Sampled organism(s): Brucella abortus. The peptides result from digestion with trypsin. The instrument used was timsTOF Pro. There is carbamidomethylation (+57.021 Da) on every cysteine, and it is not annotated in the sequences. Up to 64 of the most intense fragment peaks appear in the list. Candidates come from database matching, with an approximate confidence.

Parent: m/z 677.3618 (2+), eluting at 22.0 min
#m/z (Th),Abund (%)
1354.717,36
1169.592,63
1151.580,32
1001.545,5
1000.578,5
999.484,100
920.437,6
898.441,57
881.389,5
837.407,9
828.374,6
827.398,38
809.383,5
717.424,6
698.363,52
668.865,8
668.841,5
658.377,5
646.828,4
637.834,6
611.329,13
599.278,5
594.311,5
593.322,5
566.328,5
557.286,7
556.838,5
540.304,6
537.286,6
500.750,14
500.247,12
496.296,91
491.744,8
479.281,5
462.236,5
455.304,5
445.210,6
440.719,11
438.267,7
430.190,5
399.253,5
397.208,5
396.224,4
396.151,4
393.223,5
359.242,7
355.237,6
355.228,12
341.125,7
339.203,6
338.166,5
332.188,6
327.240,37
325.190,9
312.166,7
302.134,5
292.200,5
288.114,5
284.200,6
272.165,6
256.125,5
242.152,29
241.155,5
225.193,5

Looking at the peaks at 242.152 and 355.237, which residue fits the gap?
A residue mass of 113.084, that of leucine or isoleucine (L/I), matches the observed gap of 113.085.

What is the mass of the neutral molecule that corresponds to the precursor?
Taking the proton mass 1.00728 off the m/z and then multiplying by 2 gives 1352.709 Da.

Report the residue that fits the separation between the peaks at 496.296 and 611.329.
The spacing of 115.033 matches asparagine (N) with deamidation, whose residue mass is 115.027.

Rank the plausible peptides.
AIGITAESN[Deamidated]HALR
Assignment confidence: very strong, 99%

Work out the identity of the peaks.
242.152 [b3] | 284.200 [int IGI] | 302.134 [int TAE] | 327.240 [a4] | 355.237 [b4] | 359.242 [y3] | 438.267 [b5-H2O] | 440.719 [y8-H2O 2+] | 479.281 [y4-NH3] | 496.296 [y4] | 500.247 [y9 2+] | 500.750 [y9 2+ iso1] | 594.311 [y5-NH3] | 611.329 [y5] | 668.841 [precursor-NH3 2+] | 698.363 [y6] | 809.383 [y7-H2O] | 827.398 [y7] | 898.441 [y8] | 999.484 [y9] | 1151.580 [y11-H2O] | 1169.592 [y11]

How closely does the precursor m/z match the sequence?
With a calculated m/z of 677.3597, the error comes to +3.1 ppm.